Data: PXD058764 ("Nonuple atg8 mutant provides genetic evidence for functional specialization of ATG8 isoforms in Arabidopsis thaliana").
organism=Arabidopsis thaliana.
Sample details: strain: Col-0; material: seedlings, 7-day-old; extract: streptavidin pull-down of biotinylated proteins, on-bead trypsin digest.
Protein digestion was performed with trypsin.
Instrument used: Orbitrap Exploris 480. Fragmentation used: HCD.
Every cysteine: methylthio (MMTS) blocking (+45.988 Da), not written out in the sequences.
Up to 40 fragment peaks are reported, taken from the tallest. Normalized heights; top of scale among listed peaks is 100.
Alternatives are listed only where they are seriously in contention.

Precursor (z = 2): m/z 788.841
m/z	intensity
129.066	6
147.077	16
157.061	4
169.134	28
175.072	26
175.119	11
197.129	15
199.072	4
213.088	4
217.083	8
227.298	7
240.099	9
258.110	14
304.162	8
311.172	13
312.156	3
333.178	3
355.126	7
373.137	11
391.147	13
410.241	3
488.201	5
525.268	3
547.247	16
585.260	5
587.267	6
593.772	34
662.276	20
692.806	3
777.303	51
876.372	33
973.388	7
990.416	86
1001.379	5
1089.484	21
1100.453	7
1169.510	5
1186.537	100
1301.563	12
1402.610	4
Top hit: SSTDPVNVDDNEER
Chance of being right: 0.99
Modified residues: none; Backbone bonds with an ion: 11 of 13; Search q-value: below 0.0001; Precursor neutral mass: 1575.667 Da
Fragment assignments:
175.12	y1
304.16	y2
547.25	y4
662.28	y5
777.30	y6
876.37	y7
990.42	y8
1089.48	y9
1186.54	y10
593.77	y10^2
1301.56	y11
1402.61	y12
175.07	b2
391.15	b4
488.20	b5
587.27	b6
973.39	y8-NH3
1169.51	y10-NH3
585.26	y10-NH3^2
692.81	y12-H2O^2
157.06	b2-H2O
258.11	b3-H2O
373.14	b4-H2O
147.08	a2
169.13	int. PV-CO
197.13	int. PV
199.07	int. TD-H2O
213.09	int. DP
217.08	int. TD
311.17	int. PVN
312.16	int. DPV
410.24	int. PVNV
525.27	int. PVNVD